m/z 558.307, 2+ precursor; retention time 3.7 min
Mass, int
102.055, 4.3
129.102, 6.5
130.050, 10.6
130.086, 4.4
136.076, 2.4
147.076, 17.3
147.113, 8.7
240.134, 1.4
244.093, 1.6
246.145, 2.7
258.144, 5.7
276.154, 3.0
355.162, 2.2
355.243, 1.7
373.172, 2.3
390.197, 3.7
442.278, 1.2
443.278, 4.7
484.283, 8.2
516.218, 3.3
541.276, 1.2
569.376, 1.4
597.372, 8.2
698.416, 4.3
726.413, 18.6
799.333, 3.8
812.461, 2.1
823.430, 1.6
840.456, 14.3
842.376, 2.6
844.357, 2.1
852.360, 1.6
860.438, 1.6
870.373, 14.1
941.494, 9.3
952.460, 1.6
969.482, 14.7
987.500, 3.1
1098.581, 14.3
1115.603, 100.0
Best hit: RVVELENEK
Match confidence: confident
Calculated monoisotopic mass: 1114.5982 Da
Bond coverage: 7 of 8
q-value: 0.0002
Neutral mass: 1114.599 Da
Order taken from the database: R1-V2
Marked peaks:
* 1115.603 = prec
* 726.413 = b6
* 840.456 = b7
* 941.494 = y8-18
* 147.113 = y1
* 597.372 = b5
* 484.283 = b4
* 129.102 = y1-18
* 258.144 = y2-18
* 130.086 = y1-17
* 102.055 = immonium E
* 698.416 = a6
* 390.197 = y3
* 276.154 = y2
* 373.172 = y3-17
* 812.461 = a7
* 355.243 = b3
* 952.460 = b8-17
* 860.438 = y7
* 823.430 = b7-17
* 569.376 = a5

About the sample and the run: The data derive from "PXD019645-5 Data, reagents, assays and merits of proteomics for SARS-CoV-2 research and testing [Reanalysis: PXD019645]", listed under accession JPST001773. Digestion enzyme: trypsin. Acquisition was done on Orbitrap Fusion Lumos.